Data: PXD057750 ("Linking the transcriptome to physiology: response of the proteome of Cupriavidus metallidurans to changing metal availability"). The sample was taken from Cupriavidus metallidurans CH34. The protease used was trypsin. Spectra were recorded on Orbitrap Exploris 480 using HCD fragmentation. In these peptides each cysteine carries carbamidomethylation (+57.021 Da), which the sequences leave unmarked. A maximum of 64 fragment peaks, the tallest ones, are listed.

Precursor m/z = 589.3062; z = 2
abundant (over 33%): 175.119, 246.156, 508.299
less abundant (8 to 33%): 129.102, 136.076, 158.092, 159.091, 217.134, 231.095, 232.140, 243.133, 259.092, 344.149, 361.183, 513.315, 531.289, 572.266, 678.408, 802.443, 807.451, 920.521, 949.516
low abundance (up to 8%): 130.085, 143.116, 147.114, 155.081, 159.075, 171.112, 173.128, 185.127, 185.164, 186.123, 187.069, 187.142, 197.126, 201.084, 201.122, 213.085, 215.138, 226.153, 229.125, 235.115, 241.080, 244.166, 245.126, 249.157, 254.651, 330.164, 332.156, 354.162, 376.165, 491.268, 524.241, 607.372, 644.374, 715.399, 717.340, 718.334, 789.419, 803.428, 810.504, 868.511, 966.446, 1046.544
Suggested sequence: MPFSALALDGR [near certain]
PTMs: none; Theoretical neutral mass: 1176.5961 Da; Error: +1.5 ppm; Share of listed intensity explained: 19%; Bonds covered: 7 of 10; Order taken from the database: M1-P2, A7-D9
Annotated peaks: y1 at 175.119 | y8 at 802.443 | y2 at 232.140 | y9 at 949.516 | y1-NH3 at 158.092 | y5 at 531.289 | y6 at 644.374 | y7 at 715.399 | b3 at 376.165